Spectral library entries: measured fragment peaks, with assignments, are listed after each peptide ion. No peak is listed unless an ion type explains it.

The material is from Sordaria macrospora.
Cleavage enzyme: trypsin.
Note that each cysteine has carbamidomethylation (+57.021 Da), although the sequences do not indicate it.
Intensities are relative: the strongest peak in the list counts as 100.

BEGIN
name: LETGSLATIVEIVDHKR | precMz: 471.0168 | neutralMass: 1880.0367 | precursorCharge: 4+
# mz|Abund|ion
131.080|2.9|internal TG-CO
159.076|5.8|internal TG
173.128|2.9|internal SL-CO
175.119|11.5|y1
185.165|11.2|internal IV-CO
201.123|12.9|internal SL
213.159|5.6|internal IV
215.139|39.9|a2
220.640|10.2|y3(2+)
228.098|5.5|internal TGS-H2O
229.118|18.4|internal VE
243.134|17.0|b2
246.108|6.1|internal TGS
303.213|5.3|y2
314.206|3.2|internal TIV
342.202|8.8|internal IVE
439.744|12.9|y7-H2O(2+)
440.272|29.9|y3
488.235|4.6|b5
537.293|2.2|y4-H2O
554.826|10.8|y9(2+)
555.302|33.5|y4
573.322|2.3|a6
583.307|9.0|b6-H2O
596.343|3.5|y10-H2O(2+)
601.314|7.2|b6
605.350|11.0|y10(2+)
631.863|17.2|y11-H2O(2+)
640.869|6.0|y11(2+)
654.367|55.7|y5
672.350|4.0|b7
688.408|3.0|y12-H2O(2+)
755.387|5.9|b8-H2O
760.432|7.8|y14-H2O(2+)
767.450|48.7|y6
878.489|8.5|y7-H2O
896.492|65.7|y7
977.554|11.8|y8-H2O
978.528|1.9|y8-NH3
995.563|100.0|y8
1108.643|1.9|y9
END
Match confidence: firm, 99%

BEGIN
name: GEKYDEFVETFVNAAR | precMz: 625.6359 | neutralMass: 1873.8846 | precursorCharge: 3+
# mz|Abund|ion
136.076|11.4|immonium Y
159.077|3.7|a2
175.119|21.8|y1
201.124|3.3|internal VE-CO
219.150|14.0|internal FV-CO
221.129|16.1|internal TF-CO
229.119|8.2|internal VE
245.077|3.1|internal DE
246.157|3.0|y2
247.144|2.4|internal FV
249.124|6.1|internal TF
297.156|2.8|b3-H2O
300.168|2.7|y3-NH3
317.193|8.9|y3
376.187|2.0|internal EFV
407.192|2.3|internal KYD
408.141|2.4|internal YDE
414.211|9.2|y4-NH3
431.236|80.2|y4
513.278|2.2|y5-NH3
530.304|100.0|y5
555.209|2.8|internal YDEF
593.256|5.5|b5
677.372|60.3|y6
705.276|4.6|b6-NH3
722.297|29.3|b6
778.418|76.1|y7
841.372|6.5|a7
851.357|7.7|b7-H2O
869.372|50.2|b7
889.457|18.2|y8-H2O
907.462|78.8|y8
968.426|15.2|b8
988.517|4.7|y9-H2O
1006.529|3.7|y9
1097.484|5.0|b9
END
Match confidence: firm, 99%

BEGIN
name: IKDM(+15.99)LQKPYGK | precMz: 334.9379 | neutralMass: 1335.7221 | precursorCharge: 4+
# mz|Abund|ion
129.102|100.0|y1-H2O
130.086|9.7|y1-NH3
147.112|4.7|y1
186.124|3.6|y2-H2O
204.133|21.3|y2
232.627|3.5|y4(2+)
318.145|5.6|internal PYG
367.197|20.1|y3
440.248|3.2|b4-CH4SO
446.240|4.7|y4-H2O
464.251|64.4|y4
487.219|5.6|b4-NH3
504.250|4.6|b4
592.348|6.5|y5
END
Match confidence: firm, 99%

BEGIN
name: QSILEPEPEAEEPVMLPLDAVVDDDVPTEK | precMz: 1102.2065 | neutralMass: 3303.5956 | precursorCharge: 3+
# mz|Abund|ion
243.134|47.0|internal LE
276.155|4.4|y2
298.139|11.1|internal PEA
312.155|20.5|b3-NH3
326.171|15.6|internal EPV
330.129|2.8|internal EAE
356.144|3.7|internal EPE
356.218|4.5|internal ILE
377.202|2.9|y3
425.239|63.3|b4-NH3
427.183|13.2|internal EPEA
441.253|4.4|internal PVML
453.198|12.0|internal EPEP
456.245|12.7|y4-H2O
474.256|97.6|y4
496.279|9.1|internal PLDAV
524.232|7.3|internal PEPEA
554.283|24.6|b5-NH3
556.224|28.5|internal PEAEE
573.324|13.9|y5
595.341|3.3|internal PLDAVV
653.278|20.1|internal PEPEAE
688.346|4.8|y6
803.378|10.7|y7
918.407|24.5|y8
1017.473|34.9|y9
1116.539|6.5|y10
1187.570|9.3|y11
1188.583|12.1|y11 isotope
1302.611|7.9|y12
1512.741|100.0|y14
1625.826|15.2|y15
1952.989|27.3|y18
END
Match confidence: firm, 99%

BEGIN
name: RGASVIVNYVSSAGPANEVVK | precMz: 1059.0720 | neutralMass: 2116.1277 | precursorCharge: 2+
# mz|Abund|ion
147.110|32.7|y1
244.093|13.5|internal NE
246.180|52.5|y2
283.140|12.7|internal PAN
343.162|11.4|internal NEV
345.250|32.1|y3
412.186|16.7|internal PANE
471.269|15.0|b5
474.294|14.3|y4
511.254|6.2|internal PANEV
584.355|43.0|b6
588.335|21.0|y5
655.425|6.0|a7
683.421|64.9|b7
756.426|34.8|y7
797.473|29.1|b8
813.435|45.6|y8
884.479|20.8|y9
886.952|27.7|b18(2+)
932.534|10.4|a9
960.530|59.0|b9
971.514|15.0|y10
1041.566|7.6|b10-H2O
1050.568|45.9|p-NH3(2+)
1146.632|44.5|b11
1157.606|7.8|y12
1233.665|36.0|b12
1276.700|38.3|a13
1304.708|63.0|b13
1361.719|100.0|b14
1529.816|19.4|b16
1755.870|18.9|b18-NH3
1772.917|10.0|b18
1871.969|75.1|b19
1943.043|12.5|y20-H2O
1971.024|25.1|b20
END
Match confidence: firm, 99%

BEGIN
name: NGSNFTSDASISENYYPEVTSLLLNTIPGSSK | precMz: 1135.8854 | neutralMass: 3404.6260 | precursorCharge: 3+
# mz|Abund|ion
242.113|1.9|internal PGS
321.176|2.5|y3
326.171|9.0|internal PEV
329.144|1.9|internal PGSS
331.126|1.4|internal SEN
378.198|2.9|y4
427.219|3.6|internal PEVT
457.239|8.3|y5-H2O
475.251|100.0|y5
503.185|1.0|b5-NH3
520.211|1.1|b5
588.338|5.7|y6
627.333|1.6|internal PEVTSL
689.382|1.1|y7
803.426|11.1|y8
877.328|1.3|b9-NH3
894.350|1.1|b9
899.488|1.1|y9-NH3
916.510|10.7|y9
963.379|2.4|b10-H2O
1029.592|8.2|y10
1076.447|6.9|b11-H2O
1094.462|1.9|b11
1142.668|1.4|y11
1229.691|1.3|y12
1330.739|6.8|y13
1424.588|2.1|b14
1587.664|1.5|b15
1733.677|5.0|b16-NH3
1750.690|4.9|b16
END
Match confidence: firm, 99%